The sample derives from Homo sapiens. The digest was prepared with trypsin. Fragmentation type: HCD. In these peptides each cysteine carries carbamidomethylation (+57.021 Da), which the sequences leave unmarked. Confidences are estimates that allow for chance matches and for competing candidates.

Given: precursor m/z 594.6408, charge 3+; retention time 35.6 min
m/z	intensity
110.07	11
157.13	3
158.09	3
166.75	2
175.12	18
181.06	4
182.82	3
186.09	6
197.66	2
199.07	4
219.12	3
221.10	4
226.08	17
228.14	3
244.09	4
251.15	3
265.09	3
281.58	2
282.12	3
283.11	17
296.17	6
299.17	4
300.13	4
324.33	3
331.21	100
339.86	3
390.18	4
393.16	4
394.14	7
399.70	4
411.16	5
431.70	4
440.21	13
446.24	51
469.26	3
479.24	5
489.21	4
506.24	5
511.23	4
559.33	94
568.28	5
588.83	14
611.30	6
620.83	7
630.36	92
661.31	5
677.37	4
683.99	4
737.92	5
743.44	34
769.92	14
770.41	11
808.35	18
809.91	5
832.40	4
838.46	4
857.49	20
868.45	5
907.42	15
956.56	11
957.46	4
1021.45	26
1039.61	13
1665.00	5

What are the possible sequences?
ENGQLHM(ox)VNLALDGVR
Est. probability: 99%
Other candidates: -

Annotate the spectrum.
331.21 [y3], 559.33 [y5], 630.36 [y6], 446.24 [y4], 743.44 [y7], 1021.45 [b9-H2O], 857.49 [y8], 808.35 [b7-H2O], 175.12 [y1], 283.11 [b3-H2O], 226.08 [b2-H2O], 907.42 [b8-H2O], 769.92 [y14^2], 588.83 [y11-CH4SO^2], 956.56 [y9], 110.07 [Imm-H], 620.83 [y11^2], 186.09 [int(GQ)], 411.16 [b4-H2O], 661.31 [b6-H2O], 300.13 [int(NGQ)], 244.09 [b2], 299.17 [int(GQL)], 677.37 [y12^2], 511.23 [b9-H2O^2], 228.14 [int(NL)], 158.09 [y1-NH3], 251.15 [int(LH)]

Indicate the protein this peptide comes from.
Leucine-rich repeat-containing protein 42 (LRRC42, Q9Y546), residues 20 to 35.

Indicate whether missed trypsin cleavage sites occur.
It has none.

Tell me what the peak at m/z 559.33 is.
The peak at m/z 559.33 is assigned to y5, which represents the last 5 residues (LDGVR), charge 1+.